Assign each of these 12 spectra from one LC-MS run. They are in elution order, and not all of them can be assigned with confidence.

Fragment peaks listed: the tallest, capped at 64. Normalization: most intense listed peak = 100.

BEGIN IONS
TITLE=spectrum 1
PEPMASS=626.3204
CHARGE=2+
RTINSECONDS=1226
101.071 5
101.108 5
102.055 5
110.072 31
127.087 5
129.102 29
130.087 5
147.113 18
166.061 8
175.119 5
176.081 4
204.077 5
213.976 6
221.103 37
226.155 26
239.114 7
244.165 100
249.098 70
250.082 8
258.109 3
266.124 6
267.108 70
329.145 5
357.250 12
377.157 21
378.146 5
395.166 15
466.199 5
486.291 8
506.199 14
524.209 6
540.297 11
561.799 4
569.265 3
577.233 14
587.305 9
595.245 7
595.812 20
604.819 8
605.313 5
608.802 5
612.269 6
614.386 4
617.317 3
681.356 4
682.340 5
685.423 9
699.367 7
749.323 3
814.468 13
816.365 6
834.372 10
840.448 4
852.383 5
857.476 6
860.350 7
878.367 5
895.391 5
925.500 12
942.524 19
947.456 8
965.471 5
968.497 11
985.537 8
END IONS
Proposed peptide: (carb)-FLC(cam)SSKEIPK - fairly high, 85% / something unlisted - very low, 15%
Mods: carbamylation on the N-terminus and carbamidomethylation on C3
Chemical formula: C55H90N14O17S
Bond coverage: 5 of 9
Species: Dreissena polymorpha
Neutral mass: 1250.626 Da
Order not shown by the fragments: F1-S5
Identified fragments: 244.165 is y2; 129.102 is y1-H2O; 226.155 is y2-H2O; 147.113 is y1; 357.250 is y3; 486.291 is y4; 878.367 is b7-NH3; 130.087 is y1-NH3; 102.055 is imm(E); 101.108 is imm(K); 895.391 is b7; 614.386 is y5; 749.323 is b6-NH3; 617.317 is p-H2O 2+

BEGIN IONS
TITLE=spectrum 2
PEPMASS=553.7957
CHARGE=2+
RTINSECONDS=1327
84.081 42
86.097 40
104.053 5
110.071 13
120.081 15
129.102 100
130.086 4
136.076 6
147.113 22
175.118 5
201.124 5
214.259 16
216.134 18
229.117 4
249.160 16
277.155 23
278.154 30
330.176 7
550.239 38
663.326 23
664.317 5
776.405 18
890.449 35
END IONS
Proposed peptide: SKNLLGC(cam)TGR selected as M+1 - high, 99%
Mods: carbamidomethylation on C7
Chemical formula: C44H80N16O15S
Bond coverage: 5 of 9
Species: Dreissena polymorpha
Neutral mass: 1105.577 Da (M+1 peak)
Order not shown by the fragments: S1-K2, G6-G9
Identified fragments: 84.081 is imm(K-NH3); 86.097 is imm(L/I); 550.239 is y5; 890.449 is y8; 663.326 is y6; 776.405 is y7; 216.134 is b2; 330.176 is b3; 175.118 is y1

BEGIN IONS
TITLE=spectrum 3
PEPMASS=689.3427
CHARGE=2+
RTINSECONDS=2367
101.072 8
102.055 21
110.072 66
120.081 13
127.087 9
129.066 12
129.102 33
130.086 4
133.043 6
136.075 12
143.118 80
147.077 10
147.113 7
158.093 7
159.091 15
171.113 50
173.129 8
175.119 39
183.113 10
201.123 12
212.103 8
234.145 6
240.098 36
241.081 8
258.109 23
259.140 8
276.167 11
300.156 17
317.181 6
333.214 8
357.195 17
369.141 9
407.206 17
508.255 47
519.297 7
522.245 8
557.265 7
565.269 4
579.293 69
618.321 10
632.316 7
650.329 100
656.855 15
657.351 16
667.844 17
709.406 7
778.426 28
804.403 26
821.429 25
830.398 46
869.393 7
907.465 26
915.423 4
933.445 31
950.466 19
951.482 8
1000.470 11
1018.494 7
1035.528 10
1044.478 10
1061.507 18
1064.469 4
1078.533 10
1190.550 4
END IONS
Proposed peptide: GLEQEK(carb)AATMTR - fairly high, 90%
Mods: carbamylation on K6
Chemical formula: C55H96N18O21S
Bond coverage: 10 of 11
Neutral mass: 1376.671 Da
Order not shown by the fragments: G1-L2
Identified fragments: 650.329 is y6; 143.118 is a2; 579.293 is y5; 171.113 is b2; 508.255 is y4; 175.119 is y1; 240.098 is int. EQ-H2O; 933.445 is y8-NH3; 804.403 is y7-NH3; 821.429 is y7; 258.109 is int. EQ; 102.055 is imm(E); 950.466 is y8; 1061.507 is y9-NH3; 407.206 is y3; 300.156 is b3; 276.167 is y2; 1078.533 is y9; 101.072 is imm(Q); 259.140 is y2-NH3; 632.316 is y6-H2O; 158.093 is y1-NH3; 1190.550 is y10-NH3

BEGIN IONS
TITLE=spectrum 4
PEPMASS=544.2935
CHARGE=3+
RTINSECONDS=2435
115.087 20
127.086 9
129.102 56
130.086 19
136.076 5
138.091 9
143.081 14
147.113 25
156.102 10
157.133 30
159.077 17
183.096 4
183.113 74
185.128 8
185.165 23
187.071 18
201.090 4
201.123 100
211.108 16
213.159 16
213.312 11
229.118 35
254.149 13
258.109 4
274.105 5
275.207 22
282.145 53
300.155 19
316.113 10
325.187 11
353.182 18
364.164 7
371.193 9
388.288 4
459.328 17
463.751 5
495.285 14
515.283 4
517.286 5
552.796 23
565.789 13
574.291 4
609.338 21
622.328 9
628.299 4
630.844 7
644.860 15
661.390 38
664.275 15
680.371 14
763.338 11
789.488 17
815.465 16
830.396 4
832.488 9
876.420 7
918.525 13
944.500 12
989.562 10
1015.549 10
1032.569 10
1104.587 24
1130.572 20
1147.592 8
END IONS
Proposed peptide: unidentified
Neutral mass: 1629.859 Da

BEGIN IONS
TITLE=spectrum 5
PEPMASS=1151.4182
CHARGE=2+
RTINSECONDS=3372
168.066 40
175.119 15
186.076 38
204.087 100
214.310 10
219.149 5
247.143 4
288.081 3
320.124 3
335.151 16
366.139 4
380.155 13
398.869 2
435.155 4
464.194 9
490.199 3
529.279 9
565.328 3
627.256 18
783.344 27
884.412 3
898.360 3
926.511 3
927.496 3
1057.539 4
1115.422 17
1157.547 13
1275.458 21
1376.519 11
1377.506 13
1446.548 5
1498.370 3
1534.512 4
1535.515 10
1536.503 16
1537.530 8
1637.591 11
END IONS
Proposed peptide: VFGDN(deam)MTC(cam)TC(cam)GC(cam)DGVYEC(cam)R - fairly high, 85% / something unlisted - very low, 15%
Mods: deamidation on N5, carbamidomethylation on C8, carbamidomethylation on C10, carbamidomethylation on C12 and carbamidomethylation on C18
Chemical formula: C90H136N26O35S5
Bond coverage: 12 of 18
Species: Dreissena polymorpha
Neutral mass: 2300.822 Da
Order not shown by the fragments: V1-F2, G3-M6, G11-C12, G14-V15
Identified fragments: 783.344 is y6; 1275.458 is y10; 627.256 is y4; 1115.422 is y9; 335.151 is y2; 1536.503 is y12; 175.119 is y1; 1376.519 is y11; 1637.591 is y13; 464.194 is y3; 219.149 is a2; 247.143 is b2; 320.124 is int. FGD; 898.360 is y7; 288.081 is int. GDN(deam)

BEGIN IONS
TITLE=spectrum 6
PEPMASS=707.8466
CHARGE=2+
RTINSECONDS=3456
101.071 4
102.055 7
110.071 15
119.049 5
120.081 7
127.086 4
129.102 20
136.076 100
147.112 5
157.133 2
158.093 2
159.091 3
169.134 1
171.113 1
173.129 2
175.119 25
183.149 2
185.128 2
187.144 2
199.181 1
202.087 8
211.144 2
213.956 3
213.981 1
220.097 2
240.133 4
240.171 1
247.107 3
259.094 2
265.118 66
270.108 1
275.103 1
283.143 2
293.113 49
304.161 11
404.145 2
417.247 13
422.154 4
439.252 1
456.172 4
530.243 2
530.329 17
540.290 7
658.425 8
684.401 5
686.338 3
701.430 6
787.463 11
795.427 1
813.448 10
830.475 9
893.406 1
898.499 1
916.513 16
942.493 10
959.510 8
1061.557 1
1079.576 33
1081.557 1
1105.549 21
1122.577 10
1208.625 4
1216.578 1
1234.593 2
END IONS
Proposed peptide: YEYEEK(carb)LLER - fairly high, 90%
Mods: carbamylation on K6
Chemical formula: C63H95N15O22
Bond coverage: 8 of 9
Neutral mass: 1413.679 Da
Order not shown by the fragments: Y1-E2
Identified fragments: 136.076 is imm(Y); 265.118 is a2; 293.113 is b2; 175.119 is y1; 1105.549 is y8-NH3; 530.329 is y4; 417.247 is y3; 304.161 is y2; 942.493 is y7-NH3; 813.448 is y6-NH3; 1122.577 is y8; 830.475 is y6; 959.510 is y7; 102.055 is imm(E); 701.430 is y5; 684.401 is y5-NH3; 422.154 is int. EYE; 456.172 is b3; 1234.593 is y9-NH3; 259.094 is int. EE; 158.093 is y1-NH3; 404.145 is int. EYE-H2O; 275.103 is b2-H2O

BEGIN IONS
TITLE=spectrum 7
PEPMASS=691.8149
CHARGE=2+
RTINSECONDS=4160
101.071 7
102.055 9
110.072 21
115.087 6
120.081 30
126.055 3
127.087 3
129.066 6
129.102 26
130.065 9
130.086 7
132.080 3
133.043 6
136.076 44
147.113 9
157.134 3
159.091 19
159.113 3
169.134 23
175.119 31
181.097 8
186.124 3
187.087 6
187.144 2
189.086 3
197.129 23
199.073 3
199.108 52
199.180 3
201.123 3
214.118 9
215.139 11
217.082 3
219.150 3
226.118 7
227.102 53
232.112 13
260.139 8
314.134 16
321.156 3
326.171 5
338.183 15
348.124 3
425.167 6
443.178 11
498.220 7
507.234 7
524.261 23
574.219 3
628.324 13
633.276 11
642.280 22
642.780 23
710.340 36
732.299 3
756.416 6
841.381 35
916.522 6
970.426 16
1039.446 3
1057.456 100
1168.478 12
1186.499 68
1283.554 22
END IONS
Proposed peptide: no peptide assigned
Neutral mass: 1381.615 Da

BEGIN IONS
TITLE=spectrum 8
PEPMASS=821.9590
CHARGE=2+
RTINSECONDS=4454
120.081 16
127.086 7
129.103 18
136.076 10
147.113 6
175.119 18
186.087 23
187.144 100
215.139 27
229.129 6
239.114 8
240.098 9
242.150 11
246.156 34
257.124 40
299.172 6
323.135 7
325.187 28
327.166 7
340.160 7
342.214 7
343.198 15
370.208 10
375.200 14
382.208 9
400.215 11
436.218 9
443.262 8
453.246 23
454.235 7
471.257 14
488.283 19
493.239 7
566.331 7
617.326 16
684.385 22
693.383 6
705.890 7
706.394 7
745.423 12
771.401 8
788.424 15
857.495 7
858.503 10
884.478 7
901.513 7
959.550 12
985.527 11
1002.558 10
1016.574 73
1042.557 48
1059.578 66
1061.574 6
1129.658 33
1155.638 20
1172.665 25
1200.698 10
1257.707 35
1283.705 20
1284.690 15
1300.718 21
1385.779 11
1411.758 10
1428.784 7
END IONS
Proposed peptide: TIQGAIGTLK(cam)DIEAR - medium, 65% / TIQGAIGTLKD(cam)IEAR - very low, 5% / something unlisted - very low, 30%
Neutral mass: 1641.903 Da
Identified fragments for the leading candidate: 187.144 is a2; 1059.578 is y9; 1042.557 is y9-NH3; 257.124 is int. QGA; 246.156 is y2; 325.187 is b3-H2O; 215.139 is b2; 1172.665 is y10; 186.087 is int. QG; 453.246 is b5-H2O; 1300.718 is y12; 1155.638 is b11; 1283.705 is y12-NH3; 488.283 is y4; 175.119 is y1; 343.198 is b3; 788.424 is y6; 375.200 is y3; 471.257 is b5; 242.150 is int. IQ; 400.215 is b4; 985.527 is y8-NH3; 1002.558 is y8; 370.208 is int. IQGA; 1411.758 is y13-NH3; 382.208 is b4-H2O; 443.262 is a5; 771.401 is y6-NH3; 901.513 is y7; 454.235 is b5-NH3; 1428.784 is y13; 884.478 is y7-NH3; 706.394 is y13-H2O 2+ isotope; 566.331 is b6-H2O; 705.890 is y13-H2O 2+; 229.129 is y2-NH3; 299.172 is int. IQG

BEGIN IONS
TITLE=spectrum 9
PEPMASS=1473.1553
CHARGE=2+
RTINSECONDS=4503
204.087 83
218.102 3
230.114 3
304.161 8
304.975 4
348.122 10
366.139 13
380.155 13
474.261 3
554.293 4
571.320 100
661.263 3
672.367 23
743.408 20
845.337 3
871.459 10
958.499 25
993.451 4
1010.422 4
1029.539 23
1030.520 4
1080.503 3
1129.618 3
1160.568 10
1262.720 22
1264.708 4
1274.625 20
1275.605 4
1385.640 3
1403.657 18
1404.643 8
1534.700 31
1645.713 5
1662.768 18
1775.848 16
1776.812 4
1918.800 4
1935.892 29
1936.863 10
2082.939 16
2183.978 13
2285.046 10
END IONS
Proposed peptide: unassigned
Neutral mass: 2944.296 Da

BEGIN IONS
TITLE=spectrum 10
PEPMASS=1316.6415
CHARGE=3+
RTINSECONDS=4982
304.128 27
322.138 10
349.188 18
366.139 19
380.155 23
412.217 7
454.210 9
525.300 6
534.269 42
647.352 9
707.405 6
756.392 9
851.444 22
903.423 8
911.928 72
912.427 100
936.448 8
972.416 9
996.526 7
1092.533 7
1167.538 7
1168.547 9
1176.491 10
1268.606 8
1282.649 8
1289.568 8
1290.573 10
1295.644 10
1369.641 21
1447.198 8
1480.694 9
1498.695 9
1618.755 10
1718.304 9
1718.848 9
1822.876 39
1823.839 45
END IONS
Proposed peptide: YASVPVTGGITVAAEGLDFGGC(cam)PPMQTTSNDGFIGQMAK selected as M+3 - low, 40% / YASVPVTGGITVAAEGLDFGGC(cam)PPMQ(deam)TTSNDGFIGQMAK selected as M+2 - very low, 20% / something unlisted - low, 40%
Neutral mass: 3946.903 Da (M+3 peak)
Identified fragments for the leading candidate: 912.427 is y17 2+ isotope; 911.928 is y17 2+; 534.269 is y5; 1822.876 is y17; 304.128 is b3-H2O; 851.444 is y8; 1369.641 is y13; 349.188 is y3; 322.138 is b3; 647.352 is y6; 454.210 is int. PPMQ; 1168.547 is y11 isotope; 1480.694 is y14-NH3; 903.423 is y17-NH3 2+; 1268.606 is y12; 1167.538 is y11; 412.217 is int. PVTGG; 525.300 is int. PVTGGI

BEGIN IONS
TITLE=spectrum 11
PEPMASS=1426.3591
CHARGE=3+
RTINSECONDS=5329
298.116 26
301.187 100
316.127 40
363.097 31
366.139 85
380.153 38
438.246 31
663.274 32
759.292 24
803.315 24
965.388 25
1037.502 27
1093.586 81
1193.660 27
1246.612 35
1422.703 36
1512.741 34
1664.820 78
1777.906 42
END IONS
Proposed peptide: EWVSC(cam)DLQFSPWTYDGTVINVINQDDVLNSDLLHPGK selected as M+2 - low, 45% / EWVSC(cam)DLQFSPWTYDGTVIN(deam)VINQDDVLNSDLLHPGK selected as M+1 - very low, 10% / something unlisted - low, 45%
Neutral mass: 4276.055 Da (M+2 peak)
Identified fragments for the leading candidate: 301.187 is y3; 1093.586 is y10; 1664.820 is y15; 1777.906 is y16; 316.127 is b2; 1422.703 is y13; 663.274 is int. PWTYD; 363.097 is int. SC(cam)D; 438.246 is y4; 298.116 is b2-H2O

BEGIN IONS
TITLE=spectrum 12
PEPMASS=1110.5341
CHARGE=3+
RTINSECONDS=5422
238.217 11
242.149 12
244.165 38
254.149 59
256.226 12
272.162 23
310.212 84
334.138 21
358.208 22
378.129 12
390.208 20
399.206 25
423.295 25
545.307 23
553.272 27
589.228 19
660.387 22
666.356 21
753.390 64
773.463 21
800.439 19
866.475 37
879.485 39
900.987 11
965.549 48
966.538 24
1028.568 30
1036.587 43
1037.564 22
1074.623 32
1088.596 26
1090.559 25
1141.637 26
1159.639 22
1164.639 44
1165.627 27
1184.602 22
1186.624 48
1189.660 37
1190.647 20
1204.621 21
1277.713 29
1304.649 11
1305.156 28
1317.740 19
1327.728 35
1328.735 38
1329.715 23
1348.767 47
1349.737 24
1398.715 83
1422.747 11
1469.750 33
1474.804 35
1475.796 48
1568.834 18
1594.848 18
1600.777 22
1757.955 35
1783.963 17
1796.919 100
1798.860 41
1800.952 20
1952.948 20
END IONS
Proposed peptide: MTQIM(ox)FETFNC(cam)PAMYVAIQAVLSLYASGR selected as M+1 - low, 55% / MTQIMFETFNC(cam)PAM(ox)YVAIQAVLSLYASGR selected as M+1 - very low, 25% / M(ox)TQIMFETFNC(cam)PAMYVAIQAVLSLYASGR selected as M+1 - very low, 5% / something unlisted - very low, 15%
Neutral mass: 3328.580 Da (M+1 peak)
Identified fragments for the leading candidate: 753.390 is y7; 965.549 is y9; 1348.767 is y13; 1164.639 is y11; 1036.587 is y10; 866.475 is y8; 1277.713 is y12; 553.272 is y5; 666.356 is y6; 390.208 is y4

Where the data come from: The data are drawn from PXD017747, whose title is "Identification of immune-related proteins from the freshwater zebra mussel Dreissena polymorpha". The origin of the sample is Dreissena polymorpha. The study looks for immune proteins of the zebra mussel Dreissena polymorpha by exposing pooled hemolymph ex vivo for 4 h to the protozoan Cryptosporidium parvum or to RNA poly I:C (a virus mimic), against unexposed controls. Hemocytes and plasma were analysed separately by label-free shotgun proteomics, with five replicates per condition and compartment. The proteins had been digested by trypsin. Spectrometer: Q Exactive HF.